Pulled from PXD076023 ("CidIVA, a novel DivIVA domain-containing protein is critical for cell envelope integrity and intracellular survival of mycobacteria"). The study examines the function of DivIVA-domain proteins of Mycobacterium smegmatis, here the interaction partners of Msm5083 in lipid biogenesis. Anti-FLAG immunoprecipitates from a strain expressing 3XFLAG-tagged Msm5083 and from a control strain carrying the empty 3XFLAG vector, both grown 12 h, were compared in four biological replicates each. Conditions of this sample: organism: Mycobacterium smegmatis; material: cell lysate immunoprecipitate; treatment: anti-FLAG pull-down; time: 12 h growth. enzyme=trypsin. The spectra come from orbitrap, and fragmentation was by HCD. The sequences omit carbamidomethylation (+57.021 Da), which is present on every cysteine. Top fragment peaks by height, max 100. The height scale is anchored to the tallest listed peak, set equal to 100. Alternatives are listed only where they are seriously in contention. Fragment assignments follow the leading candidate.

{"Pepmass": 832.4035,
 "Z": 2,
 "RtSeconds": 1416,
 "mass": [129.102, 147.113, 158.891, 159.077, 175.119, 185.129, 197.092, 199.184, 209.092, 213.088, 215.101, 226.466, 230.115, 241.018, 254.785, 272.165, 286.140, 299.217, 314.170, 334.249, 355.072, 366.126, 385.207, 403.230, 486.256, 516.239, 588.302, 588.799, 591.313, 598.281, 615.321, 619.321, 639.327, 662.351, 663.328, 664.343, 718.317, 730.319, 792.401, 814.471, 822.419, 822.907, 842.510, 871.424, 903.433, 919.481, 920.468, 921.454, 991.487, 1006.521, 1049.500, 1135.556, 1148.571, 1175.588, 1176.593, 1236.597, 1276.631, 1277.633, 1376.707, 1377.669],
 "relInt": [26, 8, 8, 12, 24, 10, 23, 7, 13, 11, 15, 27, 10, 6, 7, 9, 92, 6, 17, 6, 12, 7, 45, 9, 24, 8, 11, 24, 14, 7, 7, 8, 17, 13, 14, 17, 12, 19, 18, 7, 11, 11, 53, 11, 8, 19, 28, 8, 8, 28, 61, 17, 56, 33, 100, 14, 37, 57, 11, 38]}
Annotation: b2 = 159.077; y1 = 175.119; y3 = 403.230; b5 = 516.239; b6-NH3 = 598.281; y5 = 664.343; y6 = 792.401; y7-NH3 = 903.433; y7 = 920.468; y8 = 1049.500; y9 = 1148.571; y10 = 1276.631; y10 13C = 1277.633; y11 = 1377.669
Possible sequences: {"SAQTQVEQQNFEVR": "99%"}
Monoisotopic mass: 1662.7962 Da
Mass error: -2.2 ppm
Explained intensity: 31%
Measured neutral mass: 1662.792 Da